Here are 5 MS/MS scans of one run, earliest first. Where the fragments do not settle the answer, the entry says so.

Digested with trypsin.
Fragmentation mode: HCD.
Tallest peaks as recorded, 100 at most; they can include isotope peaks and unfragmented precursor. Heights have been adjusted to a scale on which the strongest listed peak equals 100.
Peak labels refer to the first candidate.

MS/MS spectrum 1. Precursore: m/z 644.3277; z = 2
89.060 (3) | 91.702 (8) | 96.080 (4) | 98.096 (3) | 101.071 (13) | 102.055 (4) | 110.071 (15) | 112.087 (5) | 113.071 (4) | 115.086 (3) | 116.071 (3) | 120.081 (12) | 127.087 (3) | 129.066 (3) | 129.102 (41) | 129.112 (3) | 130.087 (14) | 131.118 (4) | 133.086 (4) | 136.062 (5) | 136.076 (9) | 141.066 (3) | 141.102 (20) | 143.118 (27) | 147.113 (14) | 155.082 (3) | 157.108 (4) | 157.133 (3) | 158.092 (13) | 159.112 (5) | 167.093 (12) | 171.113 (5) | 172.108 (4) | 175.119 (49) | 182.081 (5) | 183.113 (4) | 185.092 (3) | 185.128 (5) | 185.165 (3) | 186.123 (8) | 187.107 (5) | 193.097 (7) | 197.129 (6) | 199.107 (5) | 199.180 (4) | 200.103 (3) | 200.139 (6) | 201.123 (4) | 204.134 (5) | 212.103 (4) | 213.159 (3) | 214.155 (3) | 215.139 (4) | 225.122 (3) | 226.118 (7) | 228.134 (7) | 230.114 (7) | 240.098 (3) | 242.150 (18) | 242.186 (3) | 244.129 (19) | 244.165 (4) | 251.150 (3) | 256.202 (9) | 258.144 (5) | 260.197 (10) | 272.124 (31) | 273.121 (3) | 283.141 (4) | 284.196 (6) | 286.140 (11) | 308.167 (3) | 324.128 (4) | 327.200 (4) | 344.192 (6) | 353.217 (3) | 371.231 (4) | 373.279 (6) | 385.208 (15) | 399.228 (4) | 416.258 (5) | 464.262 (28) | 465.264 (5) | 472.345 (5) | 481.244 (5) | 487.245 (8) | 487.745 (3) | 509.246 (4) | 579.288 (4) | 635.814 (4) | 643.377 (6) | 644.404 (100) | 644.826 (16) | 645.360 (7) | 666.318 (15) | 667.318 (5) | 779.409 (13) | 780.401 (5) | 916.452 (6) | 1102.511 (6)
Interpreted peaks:
- 175.119: y1+
- 464.262: y4+
- 579.288: y5+
- 666.318: y6+
- 779.409: y7+
- 487.245: y8++
- 186.123: b2+
- 509.246: b4+
- 157.108: y1-H2O+
- 158.092: y1-NH3+
- 635.814: parent-NH3++
- 102.055: immonium E
- 110.071: immonium H
- 112.087: immonium R-NH3
- 120.081: immonium F
- 129.112: immonium R
- 465.264: y4+ isotope
- 487.745: y8++ isotope
- 667.318: y6+ isotope
Peptide call: KGEH(cam)LSDAFAR, 0.50 or (cam)-KGEHLSDAFAR, 0.20

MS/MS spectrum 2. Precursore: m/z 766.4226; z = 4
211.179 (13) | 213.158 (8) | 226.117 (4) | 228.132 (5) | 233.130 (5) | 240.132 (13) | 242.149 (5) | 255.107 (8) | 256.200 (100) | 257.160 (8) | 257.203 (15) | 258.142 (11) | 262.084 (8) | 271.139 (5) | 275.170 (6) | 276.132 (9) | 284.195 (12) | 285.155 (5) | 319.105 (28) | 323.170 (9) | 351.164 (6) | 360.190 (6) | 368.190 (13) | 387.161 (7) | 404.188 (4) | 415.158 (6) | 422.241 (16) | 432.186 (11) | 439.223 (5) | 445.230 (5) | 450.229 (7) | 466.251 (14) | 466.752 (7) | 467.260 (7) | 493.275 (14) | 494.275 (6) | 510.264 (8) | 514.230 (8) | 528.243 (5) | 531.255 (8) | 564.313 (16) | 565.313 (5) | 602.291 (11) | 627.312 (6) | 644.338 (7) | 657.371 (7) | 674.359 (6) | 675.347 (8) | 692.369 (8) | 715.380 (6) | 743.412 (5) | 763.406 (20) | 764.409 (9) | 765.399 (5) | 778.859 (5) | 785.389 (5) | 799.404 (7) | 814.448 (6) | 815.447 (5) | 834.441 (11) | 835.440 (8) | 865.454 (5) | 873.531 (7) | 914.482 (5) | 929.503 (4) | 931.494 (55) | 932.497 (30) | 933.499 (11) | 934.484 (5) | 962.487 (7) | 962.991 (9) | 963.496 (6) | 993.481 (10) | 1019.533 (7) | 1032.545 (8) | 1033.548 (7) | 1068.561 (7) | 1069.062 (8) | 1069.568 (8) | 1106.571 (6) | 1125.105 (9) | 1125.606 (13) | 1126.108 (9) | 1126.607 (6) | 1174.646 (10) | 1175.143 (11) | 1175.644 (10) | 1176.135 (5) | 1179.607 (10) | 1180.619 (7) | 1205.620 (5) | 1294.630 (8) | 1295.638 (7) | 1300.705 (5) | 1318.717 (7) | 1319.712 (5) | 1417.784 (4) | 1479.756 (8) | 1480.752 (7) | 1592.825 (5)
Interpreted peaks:
- 275.170: y2+
- 422.241: y3+
- 493.275: y4+
- 564.313: y5+
- 692.369: y6+
- 763.406: y7+
- 834.441: y8+
- 931.494: y9+
- 466.251: y9++
- 1032.545: y10+
- 1179.607: y11+
- 1294.630: y12+
- 1479.756: y14+
- 1592.825: y15+
- 865.454: y16++
- 962.487: y18++
- 1068.561: y20++
- 1125.105: y21++
- 1174.646: y22++
- 284.195: b2+
- 602.291: b5+
- 715.380: b6+
- 814.448: b7+
- 257.160: y2-H2O+
- 258.142: y2-NH3+
- 675.347: y6-NH3+
- 914.482: y9-NH3+
- 256.200: a2+
- 213.158: internal-IV
- 240.132: internal-PAA
- 262.084: internal-NM(ox)
- 271.139: internal-AAQ
- 276.132: internal-FQ
- 285.155: internal-LGN
- 319.105: internal-GNM(ox)
- 360.190: internal-M(ox)IV
- 368.190: internal-PAAQ
- 432.186: internal-LGNM(ox)
- 445.230: internal-LGHH
- 510.264: internal-PAAQAA
- 257.203: a2+ isotope
- 466.752: y9++ isotope
- 494.275: y4+ isotope
- 565.313: y5+ isotope
- 764.409: y7+ isotope
- 815.447: b7+ isotope
- 835.440: y8+ isotope
- 932.497: y9+ isotope
- 933.499: y9+ 2nd isotope
- 962.991: y18++ isotope
- 963.496: y18++ 2nd isotope
- 1033.548: y10+ isotope
- 1069.062: y20++ isotope
- 1069.568: y20++ 2nd isotope
- 1125.606: y21++ isotope
- 1126.108: y21++ 2nd isotope
- 1126.607: y21++ 3rd isotope
- 1175.143: y22++ isotope
- 1175.644: y22++ 2nd isotope
- 1180.619: y11+ isotope
- 1295.638: y12+ isotope
- 1480.752: y14+ isotope
Peptide call: (cam)-LLGNM(ox)IVIVLGHHLGKDFTPAAQAAFQK, 0.70

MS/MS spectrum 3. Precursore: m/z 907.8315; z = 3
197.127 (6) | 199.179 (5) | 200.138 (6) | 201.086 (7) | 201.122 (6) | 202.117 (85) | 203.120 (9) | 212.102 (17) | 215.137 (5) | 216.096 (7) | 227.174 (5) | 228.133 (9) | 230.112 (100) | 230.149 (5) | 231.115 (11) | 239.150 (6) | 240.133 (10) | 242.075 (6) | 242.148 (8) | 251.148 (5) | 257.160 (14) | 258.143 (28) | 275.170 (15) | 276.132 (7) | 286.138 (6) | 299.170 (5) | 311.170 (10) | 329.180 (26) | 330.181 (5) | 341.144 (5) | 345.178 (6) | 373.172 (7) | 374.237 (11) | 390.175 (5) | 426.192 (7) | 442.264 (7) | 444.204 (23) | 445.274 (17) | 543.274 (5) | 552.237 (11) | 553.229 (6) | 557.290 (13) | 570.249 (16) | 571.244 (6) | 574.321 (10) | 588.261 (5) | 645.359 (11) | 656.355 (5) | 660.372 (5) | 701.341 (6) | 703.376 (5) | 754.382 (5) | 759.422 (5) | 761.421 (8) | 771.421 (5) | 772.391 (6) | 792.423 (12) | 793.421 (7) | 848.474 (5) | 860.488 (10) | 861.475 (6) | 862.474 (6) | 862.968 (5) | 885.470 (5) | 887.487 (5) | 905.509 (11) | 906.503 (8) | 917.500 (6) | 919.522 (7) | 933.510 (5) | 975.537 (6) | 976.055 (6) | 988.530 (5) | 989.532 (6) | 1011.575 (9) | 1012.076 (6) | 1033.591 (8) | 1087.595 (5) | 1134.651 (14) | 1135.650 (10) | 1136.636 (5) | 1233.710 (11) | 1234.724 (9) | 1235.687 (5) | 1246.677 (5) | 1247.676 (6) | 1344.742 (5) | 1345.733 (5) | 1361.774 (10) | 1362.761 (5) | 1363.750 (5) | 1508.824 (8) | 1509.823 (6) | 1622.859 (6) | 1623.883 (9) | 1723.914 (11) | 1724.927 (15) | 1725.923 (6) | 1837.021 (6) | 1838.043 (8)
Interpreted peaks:
- 275.170: y2+
- 374.237: y3+
- 445.274: y4+
- 574.321: y5+
- 645.359: y6+
- 792.423: y7+
- 905.509: y8+
- 1033.591: y9+
- 1134.651: y10+
- 1233.710: y11+
- 1361.774: y12+
- 1508.824: y13+
- 1622.859: y14+
- 1723.914: y15+
- 862.474: y15++
- 1837.021: y16+
- 975.537: y17++
- 1246.677: y23++
- 230.112: b2+
- 329.180: b3+
- 444.204: b4+
- 588.261: b6+
- 701.341: b7+
- 772.391: b8+
- 885.470: b9+
- 257.160: y2-H2O+
- 258.143: y2-NH3+
- 557.290: y5-NH3+
- 887.487: y8-H2O+
- 1344.742: y12-NH3+
- 1087.595: y20-NH3++
- 212.102: b2-H2O+
- 311.170: b3-H2O+
- 426.192: b4-H2O+
- 570.249: b6-H2O+
- 754.382: b8-H2O+
- 202.117: a2+
- 197.127: internal-LT-H2O
- 199.179: internal-LL-CO
- 200.138: internal-QV-CO
- 201.086: internal-AE
- 201.122: internal-VT
- 215.137: internal-LT
- 216.096: internal-TN
- 227.174: internal-LL
- 228.133: internal-QV
- 230.149: internal-TK
- 242.148: internal-GIA
- 276.132: internal-FQ
- 286.138: internal-AVD
- 299.170: internal-AVQ
- 373.172: internal-AVDS
- 390.175: internal-NFQ
- 442.264: internal-LLTN
- 203.120: a2+ isotope
- 231.115: b2+ isotope
- 330.181: b3+ isotope
- 793.421: y7+ isotope
- 862.968: y15++ isotope
- 1135.650: y10+ isotope
- 1509.823: y13+ isotope
- 1724.927: y15+ isotope
- 1725.923: y15+ 2nd isotope
Peptide call: (cam)-TAVDSGIALLTNFQVTKLFAEAVQK, 0.75

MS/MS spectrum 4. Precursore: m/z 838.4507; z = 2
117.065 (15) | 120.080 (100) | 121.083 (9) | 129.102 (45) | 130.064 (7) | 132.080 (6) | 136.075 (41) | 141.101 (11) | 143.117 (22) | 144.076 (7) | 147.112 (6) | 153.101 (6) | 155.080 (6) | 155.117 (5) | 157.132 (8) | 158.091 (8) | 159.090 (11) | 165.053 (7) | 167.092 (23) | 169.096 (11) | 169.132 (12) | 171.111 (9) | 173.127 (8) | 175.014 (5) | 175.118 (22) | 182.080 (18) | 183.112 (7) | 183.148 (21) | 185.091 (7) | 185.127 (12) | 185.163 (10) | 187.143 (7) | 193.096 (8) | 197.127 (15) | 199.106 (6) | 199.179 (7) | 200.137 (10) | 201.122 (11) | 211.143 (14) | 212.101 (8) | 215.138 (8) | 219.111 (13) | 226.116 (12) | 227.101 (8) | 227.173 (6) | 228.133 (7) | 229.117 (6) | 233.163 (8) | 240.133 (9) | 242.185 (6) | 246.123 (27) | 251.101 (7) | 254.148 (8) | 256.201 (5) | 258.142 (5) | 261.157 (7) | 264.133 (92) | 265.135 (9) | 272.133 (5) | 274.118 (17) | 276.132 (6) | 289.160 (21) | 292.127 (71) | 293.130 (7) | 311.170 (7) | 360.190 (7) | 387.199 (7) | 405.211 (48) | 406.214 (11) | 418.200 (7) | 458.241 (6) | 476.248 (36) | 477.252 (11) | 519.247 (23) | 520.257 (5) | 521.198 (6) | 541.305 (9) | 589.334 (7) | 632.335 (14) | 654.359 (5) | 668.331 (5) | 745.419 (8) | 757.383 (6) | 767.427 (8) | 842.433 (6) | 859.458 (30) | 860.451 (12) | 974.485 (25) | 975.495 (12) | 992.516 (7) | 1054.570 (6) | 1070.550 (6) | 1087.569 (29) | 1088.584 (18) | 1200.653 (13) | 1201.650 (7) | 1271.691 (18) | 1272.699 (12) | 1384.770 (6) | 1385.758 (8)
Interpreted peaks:
- 175.118: y1+
- 289.160: y2+
- 418.200: y3+
- 519.247: y4+
- 632.335: y5+
- 745.419: y6+
- 859.458: y7+
- 974.485: y8+
- 1087.569: y9+
- 1200.653: y10+
- 1271.691: y11+
- 1384.770: y12+
- 292.127: b2+
- 405.211: b3+
- 476.248: b4+
- 589.334: b5+
- 158.091: y1-NH3+
- 272.133: y2-NH3+
- 842.433: y7-NH3+
- 1070.550: y9-NH3+
- 274.118: b2-H2O+
- 387.199: b3-H2O+
- 458.241: b4-H2O+
- 117.065: a1+
- 264.133: a2+
- 157.132: internal-IA-CO
- 185.127: internal-IA
- 187.143: internal-LT-CO
- 197.127: internal-LT-H2O
- 199.179: internal-IL-CO
- 200.137: internal-NL-CO
- 201.122: internal-LD-CO
- 215.138: internal-LT
- 227.173: internal-IL
- 228.133: internal-NL
- 229.117: internal-LD
- 233.163: internal-FI-CO
- 261.157: internal-FI
- 120.080: immonium F
- 121.083: immonium F isotope
- 265.135: a2+ isotope
- 293.130: b2+ isotope
- 406.214: b3+ isotope
- 477.252: b4+ isotope
- 975.495: y8+ isotope
- 1201.650: y10+ isotope
- 1272.699: y11+ isotope
Peptide call: (cam)-SFIAILDNLLTENR, 0.70

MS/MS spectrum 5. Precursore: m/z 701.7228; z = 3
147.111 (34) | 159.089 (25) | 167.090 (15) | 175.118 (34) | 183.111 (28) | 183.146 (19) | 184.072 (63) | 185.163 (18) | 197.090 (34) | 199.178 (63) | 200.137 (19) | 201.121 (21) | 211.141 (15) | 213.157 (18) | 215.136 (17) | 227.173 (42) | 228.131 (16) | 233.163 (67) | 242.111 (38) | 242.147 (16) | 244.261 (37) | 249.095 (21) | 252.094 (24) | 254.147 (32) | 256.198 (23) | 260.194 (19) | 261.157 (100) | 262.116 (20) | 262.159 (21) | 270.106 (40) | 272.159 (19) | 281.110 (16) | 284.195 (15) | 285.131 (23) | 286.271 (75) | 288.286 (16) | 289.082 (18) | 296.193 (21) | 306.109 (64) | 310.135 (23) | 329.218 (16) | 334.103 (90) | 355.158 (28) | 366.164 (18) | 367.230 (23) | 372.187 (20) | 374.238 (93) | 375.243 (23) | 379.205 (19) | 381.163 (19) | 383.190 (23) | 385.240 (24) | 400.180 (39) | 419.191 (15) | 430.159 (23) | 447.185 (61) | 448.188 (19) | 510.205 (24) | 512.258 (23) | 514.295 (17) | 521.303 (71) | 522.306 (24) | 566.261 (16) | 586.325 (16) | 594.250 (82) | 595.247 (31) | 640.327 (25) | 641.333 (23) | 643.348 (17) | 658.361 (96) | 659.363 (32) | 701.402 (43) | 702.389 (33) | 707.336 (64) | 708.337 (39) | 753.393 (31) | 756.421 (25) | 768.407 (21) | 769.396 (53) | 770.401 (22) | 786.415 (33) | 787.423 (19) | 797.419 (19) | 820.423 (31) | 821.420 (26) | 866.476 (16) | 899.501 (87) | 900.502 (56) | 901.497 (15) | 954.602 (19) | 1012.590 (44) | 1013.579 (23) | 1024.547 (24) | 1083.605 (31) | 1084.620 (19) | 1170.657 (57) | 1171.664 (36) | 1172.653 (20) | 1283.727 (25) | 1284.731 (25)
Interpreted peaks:
- 147.111: y1+
- 260.194: y2+
- 374.238: y3+
- 521.303: y4+
- 261.157: y4++
- 658.361: y5+
- 786.415: y6+
- 899.501: y7+
- 1012.590: y8+
- 1083.605: y9+
- 1170.657: y10+
- 1283.727: y11+
- 334.103: b2+
- 447.185: b3+
- 594.250: b4+
- 707.336: b5+
- 820.423: b6+
- 769.396: y6-NH3+
- 270.106: b2-CH4SO+
- 383.190: b3-CH4SO+
- 756.421: b6-CH4SO+
- 306.109: a2+
- 419.191: a3+
- 566.261: a4+
- 254.147: internal-LSA-H2O
- 272.159: internal-LSA
- 379.205: internal-LQH
- 385.240: internal-LLSA
- 512.258: internal-HFNL
- 375.243: y3+ isotope
- 448.188: b3+ isotope
- 522.306: y4+ isotope
- 659.363: y5+ isotope
- 708.337: b5+ isotope
- 770.401: y6-NH3+ isotope
- 787.423: y6+ isotope
- 821.420: b6+ isotope
- 900.502: y7+ isotope
- 1171.664: y10+ isotope
- 1284.731: y11+ isotope
Peptide call: (cam)-M(ox)ELFLLLSAILQHFNLK, 0.40